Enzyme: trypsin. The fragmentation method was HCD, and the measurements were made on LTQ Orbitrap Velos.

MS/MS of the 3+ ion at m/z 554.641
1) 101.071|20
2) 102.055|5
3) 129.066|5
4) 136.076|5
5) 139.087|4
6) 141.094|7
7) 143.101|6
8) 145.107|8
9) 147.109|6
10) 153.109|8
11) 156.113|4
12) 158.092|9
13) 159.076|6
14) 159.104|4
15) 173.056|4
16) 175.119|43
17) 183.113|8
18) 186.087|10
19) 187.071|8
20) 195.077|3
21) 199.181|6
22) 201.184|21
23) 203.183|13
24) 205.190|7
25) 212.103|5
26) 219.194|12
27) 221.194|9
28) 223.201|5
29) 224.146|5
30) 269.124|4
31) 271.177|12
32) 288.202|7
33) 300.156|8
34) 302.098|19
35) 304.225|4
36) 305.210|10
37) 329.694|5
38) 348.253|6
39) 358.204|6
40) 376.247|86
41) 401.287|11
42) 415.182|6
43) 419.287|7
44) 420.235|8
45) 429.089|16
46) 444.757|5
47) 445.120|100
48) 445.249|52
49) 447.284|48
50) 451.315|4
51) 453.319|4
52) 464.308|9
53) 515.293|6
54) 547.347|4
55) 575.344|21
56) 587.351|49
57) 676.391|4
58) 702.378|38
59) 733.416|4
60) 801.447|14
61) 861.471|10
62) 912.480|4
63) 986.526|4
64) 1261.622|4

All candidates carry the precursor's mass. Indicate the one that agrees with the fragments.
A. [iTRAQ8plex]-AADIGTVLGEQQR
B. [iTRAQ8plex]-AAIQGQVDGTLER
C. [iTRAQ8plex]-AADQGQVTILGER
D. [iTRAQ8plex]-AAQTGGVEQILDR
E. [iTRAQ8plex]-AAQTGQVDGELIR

E
Ion types: b and y; matched: 3 for A, 3 for B, 4 for C, 7 for D and 14 for E.

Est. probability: 99%
Fragment annotation: 376.247 b1 | 587.351 y5 | 447.284 b2 | 175.119 y1 | 702.378 y6 | 575.344 b3 | 101.071 Imm-Q | 302.098 internal DGE | 801.447 y7 | 271.177 y2-NH3 | 401.287 y3 | 305.210 tag ion | 186.087 internal GQ | 861.471 b6 | 158.092 y1-NH3 | 187.071 internal GE | 300.156 internal GEL | 419.287 a2 | 288.202 y2 | 348.253 a1 | 159.076 internal TG | 415.182 internal DGEL | 102.055 Imm-E | 733.416 b5 | 173.056 internal DG | 547.347 a3 | 986.526 y9 | 912.480 y8-NH3 | 676.391 b4 | 1261.622 b10